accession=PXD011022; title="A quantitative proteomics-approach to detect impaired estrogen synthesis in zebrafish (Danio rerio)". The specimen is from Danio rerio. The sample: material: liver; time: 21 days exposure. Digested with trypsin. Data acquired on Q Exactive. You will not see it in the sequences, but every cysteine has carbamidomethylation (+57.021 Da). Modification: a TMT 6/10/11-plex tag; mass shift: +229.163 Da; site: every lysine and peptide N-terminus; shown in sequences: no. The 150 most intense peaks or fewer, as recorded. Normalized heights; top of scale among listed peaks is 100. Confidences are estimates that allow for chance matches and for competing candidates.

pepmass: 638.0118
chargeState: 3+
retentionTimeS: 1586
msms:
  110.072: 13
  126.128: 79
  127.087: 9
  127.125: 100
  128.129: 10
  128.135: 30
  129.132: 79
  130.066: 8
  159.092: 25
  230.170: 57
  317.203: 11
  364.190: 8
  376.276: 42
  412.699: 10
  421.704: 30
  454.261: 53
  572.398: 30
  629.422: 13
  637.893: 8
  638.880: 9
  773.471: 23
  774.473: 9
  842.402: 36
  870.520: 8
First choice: SHWSDLSPGSGPVK (secure)
Precursor mass error: -6.3 ppm
Explained intensity: 95%
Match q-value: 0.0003
Neutral mass: 1911.014 Da
Stretches of unproven order: W3-S4, L6-S7, G9-S10, P12-V13
What each peak is:
imm H: 110.072
reporter ion: 126.128
reporter ion: 127.125
reporter ion: 128.129
reporter ion: 128.135
reporter ion: 129.132
imm W: 159.092
cleaved tag: 230.170
b1: 317.203
b4^2+: 364.190
y1: 376.276
b5-H2O^2+: 412.699
b5^2+: 421.704
b2: 454.261
y3: 572.398
y4: 629.422
y6: 773.471
y6 M+1: 774.473
b5: 842.402
y7: 870.520